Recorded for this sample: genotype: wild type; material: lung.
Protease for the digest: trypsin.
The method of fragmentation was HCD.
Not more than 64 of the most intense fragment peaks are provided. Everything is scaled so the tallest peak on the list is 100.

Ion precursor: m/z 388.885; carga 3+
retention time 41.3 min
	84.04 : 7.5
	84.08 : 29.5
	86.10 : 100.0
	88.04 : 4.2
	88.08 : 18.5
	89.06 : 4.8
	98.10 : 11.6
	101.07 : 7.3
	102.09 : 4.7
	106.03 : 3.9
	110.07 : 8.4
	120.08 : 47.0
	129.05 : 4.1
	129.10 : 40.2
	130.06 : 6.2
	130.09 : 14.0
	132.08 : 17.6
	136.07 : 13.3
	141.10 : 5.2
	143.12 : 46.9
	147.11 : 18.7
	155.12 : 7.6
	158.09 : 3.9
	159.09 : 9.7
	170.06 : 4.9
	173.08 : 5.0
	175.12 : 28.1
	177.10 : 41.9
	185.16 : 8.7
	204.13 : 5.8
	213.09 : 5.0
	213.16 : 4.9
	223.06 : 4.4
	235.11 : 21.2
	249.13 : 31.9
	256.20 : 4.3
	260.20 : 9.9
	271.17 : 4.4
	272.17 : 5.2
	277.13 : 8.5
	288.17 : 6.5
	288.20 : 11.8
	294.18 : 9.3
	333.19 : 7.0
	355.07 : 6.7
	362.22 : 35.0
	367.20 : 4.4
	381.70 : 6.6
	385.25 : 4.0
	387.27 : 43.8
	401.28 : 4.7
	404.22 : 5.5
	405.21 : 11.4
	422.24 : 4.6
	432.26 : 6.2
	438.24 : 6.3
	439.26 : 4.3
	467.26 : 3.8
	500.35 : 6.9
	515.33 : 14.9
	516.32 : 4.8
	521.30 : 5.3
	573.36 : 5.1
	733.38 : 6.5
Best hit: [+57.0215]-FKVPDVQFK
How sure: 0.70
Peaks accounted for: 147.11 y1, 294.18 y2, 422.24 y3, 521.30 y4, 733.38 y6, 367.20 y6^2+, 333.19 b2, 432.26 b3, 129.10 y1-H2O, 130.09 y1-NH3, 404.22 y3-H2O, 405.21 y3-NH3, 158.09 b2-H2O^2+, 177.10 a1, 84.04 Q-NH3 immonium, 84.08 K-NH3 immonium, 88.04 D immonium, 101.07 Q immonium, 120.08 F immonium